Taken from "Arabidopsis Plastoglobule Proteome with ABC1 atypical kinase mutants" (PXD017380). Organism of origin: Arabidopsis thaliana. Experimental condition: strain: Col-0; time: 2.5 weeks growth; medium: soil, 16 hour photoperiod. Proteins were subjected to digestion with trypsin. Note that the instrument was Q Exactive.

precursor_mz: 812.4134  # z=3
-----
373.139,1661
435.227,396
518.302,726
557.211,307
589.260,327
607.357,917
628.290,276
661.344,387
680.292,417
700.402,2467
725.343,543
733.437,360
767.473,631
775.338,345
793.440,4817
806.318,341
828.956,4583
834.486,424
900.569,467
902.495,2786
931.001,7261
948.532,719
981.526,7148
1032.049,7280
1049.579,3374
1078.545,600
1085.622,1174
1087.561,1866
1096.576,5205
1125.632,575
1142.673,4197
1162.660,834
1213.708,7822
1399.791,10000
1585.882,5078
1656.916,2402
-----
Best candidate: DQETTGFAWWAGNARLINLSGK
Assignment confidence: very high
PTMs: none | Formula: C109H163N31O33 | Precursor error: +6.3 ppm | Bond coverage: 12 of 21 | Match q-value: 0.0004 | Protein match: Photosystem II CP43 reaction center protein (psbC, P56778) | Residues: 27-48 | Neutral mass: 2434.218 Da | Stretches of unproven order: D1-Q2, G12-A14, R15-I17, N18-K22
Peak assignments: y5 518.302; y8 900.569; y11 1142.673; y12 1213.708; y12++ 607.357; y13 1399.791; y13++ 700.402; y14 1585.882; y14++ 793.440; y15 1656.916; y15++ 828.956; y16++ 902.495; y17++ 931.001; y18++ 981.526; y19++ 1032.049; y20++ 1096.576; b3 373.139; y11-NH3 1125.632; y20-H2O++ 1087.561